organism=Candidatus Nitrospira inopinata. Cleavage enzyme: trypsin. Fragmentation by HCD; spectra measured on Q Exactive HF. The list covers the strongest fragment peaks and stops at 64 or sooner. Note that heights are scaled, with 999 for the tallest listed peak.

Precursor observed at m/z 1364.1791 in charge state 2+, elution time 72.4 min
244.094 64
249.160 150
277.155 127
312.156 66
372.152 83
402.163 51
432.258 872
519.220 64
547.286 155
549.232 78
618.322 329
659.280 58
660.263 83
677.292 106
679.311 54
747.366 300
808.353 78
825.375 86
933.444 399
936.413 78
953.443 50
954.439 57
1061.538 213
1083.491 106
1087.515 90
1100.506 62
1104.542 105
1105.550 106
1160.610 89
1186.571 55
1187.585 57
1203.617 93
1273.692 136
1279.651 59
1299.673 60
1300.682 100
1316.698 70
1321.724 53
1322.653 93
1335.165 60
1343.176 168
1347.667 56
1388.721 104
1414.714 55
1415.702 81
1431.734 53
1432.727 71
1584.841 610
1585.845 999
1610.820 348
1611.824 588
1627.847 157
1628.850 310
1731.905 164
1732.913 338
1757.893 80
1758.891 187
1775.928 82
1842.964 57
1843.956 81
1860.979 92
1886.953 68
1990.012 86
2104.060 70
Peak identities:
ion	m/z
y_4	432.258
y_5	547.286
y_6	618.322
y_7	747.366
y_8	933.444
y_9	1104.542
y_10	1203.617
y_11	1316.698
y_12	1431.734
y_14	1627.847
b_2	277.155
b_7	825.375
b_8	953.443
b_9	1100.506
y_9-NH3	1087.515
y_11-NH3	1299.673
y_14-NH3	1610.820
y_15-NH3	1757.893
b_6-NH3	679.311
b_7-NH3	808.353
b_8-NH3	936.413
b_9-NH3	1083.491
a_2	249.160
internal NE	244.094
internal PVD	312.156
internal NEQ	372.152
internal GTNE	402.163
internal NEQF	519.220
b_8 isotope	954.439
y_9 isotope	1105.550
y_12 isotope	1432.727
y_14-NH3 isotope	1611.824
First choice: YLFGTNEQFPVDIVK(+43.01)WEADGSIR
Confidence: medium
Not ruled out: none
Neutral mass: 2726.344 Da